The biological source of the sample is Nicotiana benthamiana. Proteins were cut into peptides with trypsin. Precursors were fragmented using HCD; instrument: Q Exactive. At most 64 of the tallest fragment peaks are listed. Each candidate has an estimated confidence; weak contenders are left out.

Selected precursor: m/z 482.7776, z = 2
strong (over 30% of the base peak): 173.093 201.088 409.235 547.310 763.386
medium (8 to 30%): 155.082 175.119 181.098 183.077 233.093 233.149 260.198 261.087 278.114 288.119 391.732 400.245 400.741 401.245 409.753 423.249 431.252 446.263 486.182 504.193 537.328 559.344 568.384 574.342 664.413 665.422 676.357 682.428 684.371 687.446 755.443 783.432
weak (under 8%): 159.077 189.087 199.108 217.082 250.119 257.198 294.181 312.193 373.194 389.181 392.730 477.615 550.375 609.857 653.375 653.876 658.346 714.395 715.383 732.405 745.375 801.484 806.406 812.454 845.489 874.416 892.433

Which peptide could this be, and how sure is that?
YNKKPTIT 99%

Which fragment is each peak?
- 233.149: y2+
- 250.119: a2+
- 261.087: b2-NH3+
- 278.114: b2+
- 389.181: b3-NH3+
- 392.730: y7-NH3++
- 401.245: y7++
- 423.249: b7++
- 431.252: y4+
- 559.344: y5+
- 687.446: y6+
- 714.395: b6-H2O+
- 715.383: b6-NH3+
- 732.405: b6+
- 801.484: y7+
- 845.489: b7+

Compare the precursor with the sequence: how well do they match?
m/z calculated: 482.7767. Resulting error: +1.8 ppm.